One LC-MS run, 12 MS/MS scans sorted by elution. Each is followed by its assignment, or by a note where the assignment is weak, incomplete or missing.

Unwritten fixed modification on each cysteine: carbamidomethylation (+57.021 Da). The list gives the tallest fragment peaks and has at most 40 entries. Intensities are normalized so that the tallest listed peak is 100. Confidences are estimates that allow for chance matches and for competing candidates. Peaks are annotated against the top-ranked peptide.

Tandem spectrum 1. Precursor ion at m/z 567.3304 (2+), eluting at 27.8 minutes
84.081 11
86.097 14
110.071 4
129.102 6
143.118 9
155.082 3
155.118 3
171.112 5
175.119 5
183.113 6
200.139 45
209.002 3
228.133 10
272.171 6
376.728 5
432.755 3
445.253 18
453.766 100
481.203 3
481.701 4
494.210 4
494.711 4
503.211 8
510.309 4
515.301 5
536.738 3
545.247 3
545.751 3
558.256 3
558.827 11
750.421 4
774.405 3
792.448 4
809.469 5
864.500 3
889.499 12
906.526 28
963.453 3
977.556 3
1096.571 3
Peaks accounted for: 175.119 [y1 +R], 272.171 [y2 +P], 376.728 [y6^2+], 809.469 [y7 +G], 906.526 [y8 +P], 453.766 [y8^2+], 510.309 [y9^2+ +L], 228.133 [b2 +NL], 792.448 [y7-NH3], 889.499 [y8-NH3], 445.253 [y8-NH3^2+], 200.139 [a2], 155.082 [PG internal], 86.097 [Imm-L/I]
Putative IDs:
#1 NLPGPVQRPR (0.99)
Elemental formula: C49H84N18O13
Precursor mass error: -0.2 ppm
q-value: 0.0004
Taxon: Amycolatopsis mediterranei

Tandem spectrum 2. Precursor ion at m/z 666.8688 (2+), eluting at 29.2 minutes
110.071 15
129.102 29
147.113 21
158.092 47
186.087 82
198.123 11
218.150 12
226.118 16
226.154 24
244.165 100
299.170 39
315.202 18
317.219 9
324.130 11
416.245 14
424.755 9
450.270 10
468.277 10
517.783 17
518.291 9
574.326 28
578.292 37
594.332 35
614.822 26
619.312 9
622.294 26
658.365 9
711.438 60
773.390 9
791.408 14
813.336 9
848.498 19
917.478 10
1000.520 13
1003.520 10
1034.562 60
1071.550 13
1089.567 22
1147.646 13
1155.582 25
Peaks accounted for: 147.113 [y1 +K], 244.165 [y2 +P], 315.202 [y3 +A], 416.245 [y4 +T], 711.438 [y7 +PVV], 848.498 [y8 +H], 424.755 [y8^2+], 1034.562 [y10 +GE], 517.783 [y10^2+], 1147.646 [y11 +I], 574.326 [y11^2+], 186.087 [b2 +NA], 299.170 [b3 +I], 622.294 [b6 +GEH], 917.478 [b9 +PVV], 1089.567 [b11 +TA], 129.102 [y1-H2O], 226.154 [y2-H2O], 1000.520 [b10-H2O], 1071.550 [b11-H2O], 158.092 [a2], 324.130 [GEH internal], 110.071 [Imm-H]
Putative IDs:
#1 NAIGEHPVVTAPK (0.99)
Elemental formula: C59H97N17O18
Precursor mass error: +2.5 ppm
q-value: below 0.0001
Taxon: Amycolatopsis mediterranei

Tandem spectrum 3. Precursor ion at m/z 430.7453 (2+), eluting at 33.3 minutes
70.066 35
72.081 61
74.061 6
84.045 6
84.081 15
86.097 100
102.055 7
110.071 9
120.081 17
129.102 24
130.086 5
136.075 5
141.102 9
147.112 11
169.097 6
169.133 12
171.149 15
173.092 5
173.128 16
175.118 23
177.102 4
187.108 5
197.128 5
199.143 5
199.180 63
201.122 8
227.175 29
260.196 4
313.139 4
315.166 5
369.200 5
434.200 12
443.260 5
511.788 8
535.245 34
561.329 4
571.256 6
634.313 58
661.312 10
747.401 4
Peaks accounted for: 175.118 [y1 +R], 434.200 [y4 +GSD], 535.245 [y5 +T], 634.313 [y6 +V], 747.401 [y7 +I], 227.175 [b2 +LI], 199.180 [a2], 173.128 [VT-CO internal], 201.122 [VT internal], 72.081 [Imm-V], 74.061 [Imm-T], 86.097 [Imm-L/I]
Putative IDs:
#1 LIVTGSDR (0.99)
Elemental formula: C36H65N11O13
Precursor mass error: -0.3 ppm
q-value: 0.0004
Taxon: Amycolatopsis mediterranei

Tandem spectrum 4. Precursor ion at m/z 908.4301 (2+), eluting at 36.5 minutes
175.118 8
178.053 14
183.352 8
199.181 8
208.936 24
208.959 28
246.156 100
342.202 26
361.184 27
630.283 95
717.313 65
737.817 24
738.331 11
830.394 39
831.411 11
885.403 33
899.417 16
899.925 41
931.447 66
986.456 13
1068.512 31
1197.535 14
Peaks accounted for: 175.118 [y1 +R], 246.156 [y2 +A], 361.184 [y3 +D], 630.283 [y6 +PGD], 717.313 [y7 +S], 830.394 [y8 +L], 931.447 [y9 +T], 1068.512 [y10 +H], 1197.535 [y11 +E], 342.202 [b3 +LLD], 885.403 [b7], 986.456 [b8 +T], 199.181 [a2], 899.417 [precursor-H2O^2+], 899.925 [precursor-NH3^2+]
Putative IDs:
#1 LLDYNEHTLSPGDDAR (0.99)
Elemental formula: C77H118N22O29
Precursor mass error: +1.2 ppm
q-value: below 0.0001
Taxon: Amycolatopsis mediterranei

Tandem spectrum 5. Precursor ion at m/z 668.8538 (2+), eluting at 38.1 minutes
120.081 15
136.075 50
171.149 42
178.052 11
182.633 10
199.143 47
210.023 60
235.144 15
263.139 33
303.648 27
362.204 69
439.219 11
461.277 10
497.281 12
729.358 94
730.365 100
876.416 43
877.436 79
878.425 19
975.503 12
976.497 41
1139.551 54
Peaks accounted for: 729.358 [y7], 876.416 [y8 +F], 975.503 [y9 +V], 199.143 [b2 +VV], 362.204 [b3 +Y], 461.277 [b4 +V], 171.149 [a2], 235.144 [VY-CO internal], 263.139 [VY internal], 120.081 [Imm-F], 136.075 [Imm-Y]
Putative IDs:
#1 VVYVFPGQGSQR (0.90)
Elemental formula: C61H93N17O17
Precursor mass error: -0.4 ppm
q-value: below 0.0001
Taxon: Amycolatopsis mediterranei

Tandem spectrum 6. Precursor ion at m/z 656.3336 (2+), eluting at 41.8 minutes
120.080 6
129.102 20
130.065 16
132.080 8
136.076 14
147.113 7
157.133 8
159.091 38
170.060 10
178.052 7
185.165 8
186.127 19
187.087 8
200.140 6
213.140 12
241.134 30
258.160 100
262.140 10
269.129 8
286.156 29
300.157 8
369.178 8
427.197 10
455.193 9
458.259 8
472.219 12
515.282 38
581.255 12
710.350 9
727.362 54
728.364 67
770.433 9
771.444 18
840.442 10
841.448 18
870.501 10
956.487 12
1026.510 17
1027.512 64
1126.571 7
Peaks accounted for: 147.113 [y1 +K], 262.140 [y2 +D], 458.259 [y4 +PV], 515.282 [y5 +G], 727.362 [y7 +PD], 840.442 [y8 +I], 1026.510 [y10 +AD], 286.156 [b2 +WV], 472.219 [b4 +AD], 129.102 [y1-H2O], 258.160 [a2], 300.157 [ADI internal], 369.178 [DGPV internal], 581.255 [PDGPVD internal], 159.091 [Imm-W]
Putative IDs:
#1 WVADIPDGPVDK (0.99)
Elemental formula: C60H90N14O19
Precursor mass error: +1.5 ppm
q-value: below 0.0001
Taxon: Amycolatopsis mediterranei

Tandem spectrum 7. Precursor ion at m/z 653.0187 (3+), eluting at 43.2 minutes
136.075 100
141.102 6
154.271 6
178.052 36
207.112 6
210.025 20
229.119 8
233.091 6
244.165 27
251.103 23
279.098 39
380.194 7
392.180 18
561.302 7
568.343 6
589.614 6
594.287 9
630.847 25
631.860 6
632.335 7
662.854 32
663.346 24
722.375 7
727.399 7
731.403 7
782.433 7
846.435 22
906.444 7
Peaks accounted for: 244.165 [y2 +PK], 561.302 [y5 +M(ox)VA], 632.335 [y6 +A], 731.403 [y7 +V], 846.435 [y8 +D], 662.854 [y13^2+], 279.098 [b2 +YD], 392.180 [b3 +L], 663.346 [b12^2+], 568.343 [y6-CH4SO], 782.433 [y8-CH4SO], 630.847 [y13-CH4SO^2+], 251.103 [a2], 229.119 [DL internal], 380.194 [PPAN internal], 594.287 [PPANVD internal], 136.075 [Imm-Y]
Putative IDs:
#1 YDLIKPPANVDVAM(ox)VAPK (0.90)
Elemental formula: C89H145N21O26S
Precursor mass error: -2.4 ppm
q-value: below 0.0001
Taxon: Amycolatopsis mediterranei

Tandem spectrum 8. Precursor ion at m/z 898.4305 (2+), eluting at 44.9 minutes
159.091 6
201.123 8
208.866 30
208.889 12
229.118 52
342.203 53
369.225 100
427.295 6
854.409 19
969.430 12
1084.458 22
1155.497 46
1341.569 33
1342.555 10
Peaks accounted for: 369.225 [y3 +PPR], 854.409 [y8], 969.430 [y9 +D], 1084.458 [y10 +D], 1155.497 [y11 +A], 1341.569 [y12 +W], 229.118 [b2 +VE], 342.203 [b3 +L], 201.123 [a2], 159.091 [Imm-W]
Putative IDs:
#1 VELLWADDGQGQDPPR (0.99)
Elemental formula: C78H118N22O27
Precursor mass error: -4.0 ppm
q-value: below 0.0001
Taxon: Amycolatopsis mediterranei

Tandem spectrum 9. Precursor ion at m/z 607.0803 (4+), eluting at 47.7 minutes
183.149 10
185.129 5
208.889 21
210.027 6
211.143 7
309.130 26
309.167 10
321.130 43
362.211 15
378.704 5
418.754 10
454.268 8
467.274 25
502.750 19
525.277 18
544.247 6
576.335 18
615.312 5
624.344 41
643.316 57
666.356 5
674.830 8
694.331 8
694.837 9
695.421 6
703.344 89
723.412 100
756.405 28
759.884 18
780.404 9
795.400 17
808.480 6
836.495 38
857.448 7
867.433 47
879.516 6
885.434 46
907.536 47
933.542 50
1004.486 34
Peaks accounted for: 666.356 [y6], 780.404 [y7 +N], 867.433 [y8 +S], 1004.486 [y9 +H], 502.750 [y9^2+], 674.830 [y13^2+], 703.344 [y14^2+ +G], 759.884 [y15^2+ +L], 795.400 [y16^2+ +A], 525.277 [b5], 624.344 [b6 +V], 723.412 [b7 +V], 362.211 [b7^2+], 836.495 [b8 +L], 418.754 [b8^2+], 907.536 [b9 +A], 454.268 [b9^2+], 694.331 [y14-H2O^2+], 694.837 [y14-NH3^2+], 695.421 [a7], 185.129 [LA internal]
Putative IDs:
#1 VRPGDVVLALGSSGLHSNGYSLAR (0.90)
Elemental formula: C105H173N33O33
Precursor mass error: +2.0 ppm
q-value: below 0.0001
Taxon: Amycolatopsis mediterranei

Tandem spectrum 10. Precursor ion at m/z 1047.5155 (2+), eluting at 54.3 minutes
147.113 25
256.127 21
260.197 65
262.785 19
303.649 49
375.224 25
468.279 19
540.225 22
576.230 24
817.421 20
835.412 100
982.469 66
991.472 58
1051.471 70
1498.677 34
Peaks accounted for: 147.113 [y1 +K], 260.197 [y2 +L], 375.224 [y3 +D], 835.412 [y7], 982.469 [y8 +F], 1498.677 [y12], 468.279 [b5], 817.421 [y7-H2O], 256.127 [PGT internal], 576.230 [PTFDD internal]
Putative IDs:
#1 LPGTVQWNTDFPTFDDLK (0.90)
Elemental formula: C97H140N22O30
Precursor mass error: +2.8 ppm
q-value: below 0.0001
Taxon: Amycolatopsis mediterranei

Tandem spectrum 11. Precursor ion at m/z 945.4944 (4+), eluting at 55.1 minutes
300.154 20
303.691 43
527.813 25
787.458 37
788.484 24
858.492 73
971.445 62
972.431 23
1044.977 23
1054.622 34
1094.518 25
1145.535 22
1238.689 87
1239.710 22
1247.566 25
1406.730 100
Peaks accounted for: 787.458 [y7], 858.492 [y8 +A], 1054.622 [y10 +PV], 527.813 [y10^2+], 1238.689 [y12 +PS]
Putative IDs:
#1 AVGDSVEVDEPLLEISTDKVDTEVPSPVAGTVLEIR (0.60)
#2 none of these (0.40)

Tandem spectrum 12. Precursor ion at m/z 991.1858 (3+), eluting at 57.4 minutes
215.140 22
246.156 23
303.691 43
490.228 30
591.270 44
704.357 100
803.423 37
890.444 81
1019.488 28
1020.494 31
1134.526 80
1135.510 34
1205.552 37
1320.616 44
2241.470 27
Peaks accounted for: 246.156 [y2 +AR], 490.228 [y4 +DE], 591.270 [y5 +T], 704.357 [y6 +L], 803.423 [y7 +V], 890.444 [y8 +S], 1019.488 [y9 +E], 1134.526 [y10 +D], 1205.552 [y11 +A], 215.140 [a2], 1020.494 [y9 isotope]
Putative IDs:
#1 ELSLLTTKPFLYVFNADESVLTDEAR (0.90)
Elemental formula: C135H211N31O44
Precursor mass error: +4.4 ppm
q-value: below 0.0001
Taxon: Amycolatopsis mediterranei

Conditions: Sampled organism(s): Amycolatopsis mediterranei S699. Recorded for this sample: material: cells. Proteolytic enzyme: trypsin. The instrument in this experiment was Q Exactive.